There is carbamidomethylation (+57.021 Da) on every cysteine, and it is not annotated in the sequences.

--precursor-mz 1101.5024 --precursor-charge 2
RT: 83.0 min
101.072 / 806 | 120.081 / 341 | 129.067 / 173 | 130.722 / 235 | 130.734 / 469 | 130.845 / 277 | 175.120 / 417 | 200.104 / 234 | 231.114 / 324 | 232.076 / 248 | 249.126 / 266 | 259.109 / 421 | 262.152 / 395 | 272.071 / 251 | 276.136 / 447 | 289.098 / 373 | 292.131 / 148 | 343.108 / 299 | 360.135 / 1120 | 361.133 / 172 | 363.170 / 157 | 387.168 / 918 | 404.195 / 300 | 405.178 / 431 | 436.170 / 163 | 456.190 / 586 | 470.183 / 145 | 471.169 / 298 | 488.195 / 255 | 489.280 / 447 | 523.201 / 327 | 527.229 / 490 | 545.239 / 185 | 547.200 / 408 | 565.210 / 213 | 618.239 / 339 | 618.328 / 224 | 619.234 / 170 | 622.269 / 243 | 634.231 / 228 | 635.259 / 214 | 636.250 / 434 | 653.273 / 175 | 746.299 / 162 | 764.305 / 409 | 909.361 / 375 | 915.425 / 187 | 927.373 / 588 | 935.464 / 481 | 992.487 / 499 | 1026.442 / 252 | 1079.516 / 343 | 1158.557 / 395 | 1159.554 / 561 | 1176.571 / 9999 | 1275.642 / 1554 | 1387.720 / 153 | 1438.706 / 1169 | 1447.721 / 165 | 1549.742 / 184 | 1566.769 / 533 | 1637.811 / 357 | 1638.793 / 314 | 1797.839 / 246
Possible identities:
* EFQCAQYVPSGPGYENISR, 0.99
Modified residues: only the fixed ones
Molecular formula: C96H140N26O32S
Calculated mass: 2200.9848 Da
Precursor mass error: +2.5 ppm
Matched intensity: 82%
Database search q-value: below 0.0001
Protein: Pleiotropic ABC efflux transporter of multiple drugs CDR1 (CDR1, Q5ANA3)
Location: 709-727
Organism: Candida albicans
Fragment assignments: 101.072 immonium Q, 120.081 immonium F, 175.120 y1, 200.104 internal AQ, 232.076 internal CA, 249.126 a2, 259.109 b2-H2O, 262.152 y2, 276.136 internal FQ, 289.098 internal QC, 292.131 internal QY, 360.135 internal QCA, 363.170 internal AQY, 387.168 b3-H2O, 405.178 b3, 436.170 internal FQC, 488.195 internal QCAQ, 489.280 y4, 523.201 internal CAQY, 547.200 b4-H2O, 565.210 b4, 618.239 b5-H2O, 618.328 y5, 636.250 b5, 746.299 b6-H2O, 764.305 b6, 909.361 b7-H2O, 927.373 b7, 935.464 y8, 992.487 y9, 1026.442 b8, 1079.516 y10, 1158.557 y11-H2O, 1159.554 y11-NH3, 1176.571 y11, 1275.642 y12, 1438.706 y13, 1549.742 y14-NH3, 1566.769 y14, 1637.811 y15, 1797.839 y16

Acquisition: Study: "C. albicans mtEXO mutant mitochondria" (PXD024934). The biological source of the sample is Candida albicans. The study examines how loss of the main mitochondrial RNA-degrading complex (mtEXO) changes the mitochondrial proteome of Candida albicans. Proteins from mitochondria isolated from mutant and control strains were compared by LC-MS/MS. The peptides come from proteins digested with trypsin. The peptide ions were fragmented by HCD; the mass spectrometer was LTQ Orbitrap Elite.